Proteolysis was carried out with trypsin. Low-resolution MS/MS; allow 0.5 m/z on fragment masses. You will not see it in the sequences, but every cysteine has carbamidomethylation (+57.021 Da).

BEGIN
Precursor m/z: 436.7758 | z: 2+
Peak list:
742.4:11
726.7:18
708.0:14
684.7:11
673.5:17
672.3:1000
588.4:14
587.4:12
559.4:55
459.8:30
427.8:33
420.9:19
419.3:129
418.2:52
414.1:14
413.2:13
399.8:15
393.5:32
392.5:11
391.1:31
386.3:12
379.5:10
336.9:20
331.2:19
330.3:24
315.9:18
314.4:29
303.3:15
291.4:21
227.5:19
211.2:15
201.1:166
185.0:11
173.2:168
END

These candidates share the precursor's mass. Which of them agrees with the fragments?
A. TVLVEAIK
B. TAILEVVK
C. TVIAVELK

TVLVEAIK, listed as A. The number of matched b and y ions is 10 for A, 5 for B and 7 for C.

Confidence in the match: 99%
Labelled peaks:
a2	173.2
b2	201.1
y6²⁺	336.9
prec-H2O²⁺	427.8
y5	559.4
y6	672.3